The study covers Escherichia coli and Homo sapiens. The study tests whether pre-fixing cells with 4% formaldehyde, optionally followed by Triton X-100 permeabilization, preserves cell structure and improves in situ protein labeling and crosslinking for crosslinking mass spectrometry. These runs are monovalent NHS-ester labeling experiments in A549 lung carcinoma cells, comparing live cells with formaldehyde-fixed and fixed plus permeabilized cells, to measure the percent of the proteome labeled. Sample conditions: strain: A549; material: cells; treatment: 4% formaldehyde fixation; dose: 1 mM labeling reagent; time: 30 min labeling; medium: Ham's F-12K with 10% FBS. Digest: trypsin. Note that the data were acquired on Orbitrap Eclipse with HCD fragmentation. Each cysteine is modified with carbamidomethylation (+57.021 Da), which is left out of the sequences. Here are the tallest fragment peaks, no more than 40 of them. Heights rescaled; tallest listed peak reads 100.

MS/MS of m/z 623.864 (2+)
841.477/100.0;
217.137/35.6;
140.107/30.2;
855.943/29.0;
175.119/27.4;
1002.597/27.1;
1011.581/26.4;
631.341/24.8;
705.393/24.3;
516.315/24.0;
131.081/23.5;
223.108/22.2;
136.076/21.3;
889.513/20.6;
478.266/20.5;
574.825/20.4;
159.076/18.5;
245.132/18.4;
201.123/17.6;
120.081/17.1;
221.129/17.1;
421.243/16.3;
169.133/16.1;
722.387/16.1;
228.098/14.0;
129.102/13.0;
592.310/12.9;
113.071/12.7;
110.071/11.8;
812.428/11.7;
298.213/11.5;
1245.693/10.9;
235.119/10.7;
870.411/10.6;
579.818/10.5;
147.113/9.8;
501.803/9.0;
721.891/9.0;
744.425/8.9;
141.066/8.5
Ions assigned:
a2	217.137
y8	1002.597
y6	705.393
Y immonium	136.076
y7	889.513
y4	478.266
b2	245.132
y2-NH3	201.123
y1-H2O	129.102
y5	592.310
y1	147.113
y8^2	501.803
Assignment: IMLK(prop)LNPYAK
Confidence: probable
Alternative assignments: none in contention
Mods: propionylation on K4; Molecular formula: C59H99N13O14S; Calculated monoisotopic mass: 1245.7155 Da; Intensity explained: 29%; Cleavages seen: 6 of 9; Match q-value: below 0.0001; Order not shown by the fragments: I1-M2, P7-A9